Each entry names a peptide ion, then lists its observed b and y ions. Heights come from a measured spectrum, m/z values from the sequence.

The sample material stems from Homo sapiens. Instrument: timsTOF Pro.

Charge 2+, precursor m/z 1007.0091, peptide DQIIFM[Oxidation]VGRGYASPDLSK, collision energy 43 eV
234.145 [80.2] [y2+]
347.229 [100.0] [y3+]
717.378 [29.2] [y7+]
764.365 [74.0] [b6+]
1133.577 [72.9] [b10+]
1367.678 [76.0] [b12+]

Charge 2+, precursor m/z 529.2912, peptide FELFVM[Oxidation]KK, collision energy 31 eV
275.208 [34.9] [y2+]
277.118 [100.0] [b2+]
390.202 [75.6] [b3+]
422.243 [37.8] [y3+]
521.312 [54.1] [y4+]
537.271 [37.8] [b4+]
668.380 [41.9] [y5+]
781.464 [54.6] [y6+]
783.375 [27.3] [b6+]
910.507 [32.0] [y7+]

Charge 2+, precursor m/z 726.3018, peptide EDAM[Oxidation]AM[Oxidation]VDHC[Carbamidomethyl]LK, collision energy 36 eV
245.077 [49.4] [b2+]
316.114 [100.0] [b3+]
420.228 [38.8] [y3+]
463.149 [20.0] [b4+]
534.186 [22.0] [b5+]
557.286 [35.1] [y4+]
672.313 [19.2] [y5+]
681.222 [29.0] [b6+]
771.382 [36.7] [y6+]
780.290 [18.8] [b7+]
918.417 [29.0] [y7+]
989.454 [21.6] [y8+]
1207.527 [9.4] [y10+]

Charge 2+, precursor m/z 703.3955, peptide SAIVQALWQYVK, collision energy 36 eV
246.181 [64.7] [y2+]
272.160 [100.0] [b3+]
371.229 [34.1] [b4+]
409.245 [97.7] [y3+]
537.303 [24.7] [y4+]
570.325 [58.8] [b6+]
683.409 [60.0] [b7+]
723.382 [95.3] [y5+]
836.466 [12.9] [y6+]
869.488 [37.6] [b8+]
907.504 [76.5] [y7+]
1035.562 [67.0] [y8+]
1134.631 [68.2] [y9+]

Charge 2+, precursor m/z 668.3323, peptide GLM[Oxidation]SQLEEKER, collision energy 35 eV
304.162 [28.0] [y2+]
318.148 [19.4] [b3+]
405.180 [7.5] [b4+]
432.257 [45.2] [y3+]
561.299 [100.0] [y4+]
646.323 [16.7] [b6+]
690.342 [35.5] [y5+]
803.426 [43.0] [y6+]
904.408 [37.6] [b8+]
931.484 [17.2] [y7+]
1018.516 [41.4] [y8+]
1165.552 [5.4] [y9+]

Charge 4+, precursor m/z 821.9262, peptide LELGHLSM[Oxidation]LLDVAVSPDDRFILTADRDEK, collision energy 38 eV
243.134 [29.7] [b2+]
356.218 [17.3] [b3+]
413.239 [30.3] [b4+]
449.229 [31.3] [b8++]
505.771 [41.6] [b9++]
547.283 [20.5] [y4+]
550.298 [50.3] [b5+]
562.313 [37.8] [b10++]
619.826 [100.0] [b11++]
662.310 [27.0] [y5+]
663.382 [12.4] [b6+]
669.360 [33.5] [b12++]
682.370 [50.8] [y11++]
704.879 [25.4] [b13++]
733.348 [31.9] [y6+]
739.884 [58.9] [y12++]
750.414 [29.2] [b7+]
754.413 [14.1] [b14++]
845.923 [32.4] [y14++]
889.439 [34.6] [y15++]
897.450 [27.0] [b8+]
938.974 [44.3] [y16++]
947.479 [27.6] [y8+]
961.482 [15.1] [b18++]
974.492 [46.5] [y17++]
1010.534 [29.7] [b9+]
1024.026 [19.5] [y18++]
1081.540 [33.5] [y19++]
1123.618 [11.4] [b10+]
1138.082 [12.4] [y20++]
1238.645 [5.4] [b11+]

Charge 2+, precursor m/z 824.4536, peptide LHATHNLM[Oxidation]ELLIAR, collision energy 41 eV
251.150 [31.4] [b2+]
322.187 [36.3] [b3+]
359.240 [50.8] [y3+]
423.235 [54.1] [b4+]
560.294 [47.6] [b5+]
585.408 [25.0] [y5+]
674.337 [100.0] [b6+]
714.451 [50.8] [y6+]
787.421 [28.2] [b7+]
861.486 [10.5] [y7+]
974.570 [16.9] [y8+]
1088.613 [47.6] [y9+]

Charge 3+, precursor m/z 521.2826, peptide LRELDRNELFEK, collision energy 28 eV
270.192 [12.4] [b2+]
392.227 [4.4] [b6++]
399.235 [23.0] [b3+]
423.224 [31.9] [y3+]
449.249 [42.0] [b7++]
468.251 [72.6] [y7++]
512.319 [35.4] [b4+]
513.770 [100.0] [b8++]
536.308 [33.2] [y4+]
570.312 [75.7] [b9++]
582.306 [27.4] [y9++]
627.346 [46.9] [b5+]
643.846 [97.4] [b10++]
646.828 [31.9] [y10++]
665.350 [23.0] [y5+]
708.367 [27.9] [b11++]